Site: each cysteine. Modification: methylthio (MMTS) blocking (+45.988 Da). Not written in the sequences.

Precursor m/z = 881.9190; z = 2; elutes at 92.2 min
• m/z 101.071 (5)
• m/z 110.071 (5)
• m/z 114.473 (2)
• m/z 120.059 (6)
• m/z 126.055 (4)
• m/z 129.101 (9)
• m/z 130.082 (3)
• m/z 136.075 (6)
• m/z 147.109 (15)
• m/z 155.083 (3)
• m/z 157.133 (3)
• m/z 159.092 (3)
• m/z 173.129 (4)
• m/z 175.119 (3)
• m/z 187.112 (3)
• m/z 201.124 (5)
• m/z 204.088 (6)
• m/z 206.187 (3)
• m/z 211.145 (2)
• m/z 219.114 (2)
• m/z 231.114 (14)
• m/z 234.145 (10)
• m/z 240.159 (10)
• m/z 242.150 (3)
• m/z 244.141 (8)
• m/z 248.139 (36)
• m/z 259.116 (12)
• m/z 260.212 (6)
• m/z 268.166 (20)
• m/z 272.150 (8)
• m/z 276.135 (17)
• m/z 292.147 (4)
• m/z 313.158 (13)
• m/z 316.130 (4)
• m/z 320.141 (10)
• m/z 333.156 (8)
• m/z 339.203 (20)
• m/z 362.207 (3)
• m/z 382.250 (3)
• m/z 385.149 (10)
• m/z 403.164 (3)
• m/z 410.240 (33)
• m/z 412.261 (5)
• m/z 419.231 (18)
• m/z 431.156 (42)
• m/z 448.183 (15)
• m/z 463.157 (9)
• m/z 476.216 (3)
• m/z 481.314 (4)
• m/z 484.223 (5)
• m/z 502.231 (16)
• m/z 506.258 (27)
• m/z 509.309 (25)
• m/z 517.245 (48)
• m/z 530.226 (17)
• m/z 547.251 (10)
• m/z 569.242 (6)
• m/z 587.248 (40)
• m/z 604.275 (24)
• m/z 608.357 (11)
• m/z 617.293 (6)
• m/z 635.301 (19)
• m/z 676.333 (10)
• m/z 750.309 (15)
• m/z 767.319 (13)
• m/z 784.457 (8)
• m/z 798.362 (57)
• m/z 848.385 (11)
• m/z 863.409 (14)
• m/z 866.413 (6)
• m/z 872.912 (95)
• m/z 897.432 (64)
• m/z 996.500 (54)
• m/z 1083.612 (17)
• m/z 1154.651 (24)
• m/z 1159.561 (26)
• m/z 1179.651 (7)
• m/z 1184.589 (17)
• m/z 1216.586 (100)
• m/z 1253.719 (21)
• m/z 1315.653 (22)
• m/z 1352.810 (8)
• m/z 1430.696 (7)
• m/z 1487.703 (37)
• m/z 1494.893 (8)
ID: QFGDVGYVVYESGQSK, 99%
PTMs: none | Molecular formula: C79H115N19O27 | Mass error: +1.4 ppm | Intensity explained: 59% | Bonds covered: 12 of 15 | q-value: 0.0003 | Neutral mass: 1761.823 Da | Residues the ladder does not order: Q1-F2, S12-G13, S15-K16
Explained peaks:
  1216.586 y11
  872.912 precursor-H2O^2+
  897.432 y8
  798.362 y7
  996.500 y9
  431.156 b4-NH3
  587.248 b6-NH3
  1487.703 y14
  248.139 a2
  506.258 y5
  1159.561 y10
  604.275 b6
  1315.653 y12
  635.301 y6
  419.231 int VGYV
  530.226 b5-NH3
  276.135 b2
  448.183 b4
  750.309 b7-NH3
  547.251 b5
  234.145 y2
  129.101 y1-H2O
  333.156 b3
  136.075 immonium Y
  866.413 b8
  617.293 y6-H2O
  101.071 a1
  316.130 b3-NH3
  362.207 y3

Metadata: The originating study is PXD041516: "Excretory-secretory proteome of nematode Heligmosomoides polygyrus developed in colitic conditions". The sample is from Heligmosomoides polygyrus bakeri. Sample conditions: material: excretory-secretory products; time: L4 stage (6 days post infection). The proteins had been digested by trypsin. Source instrument: LTQ Orbitrap Elite.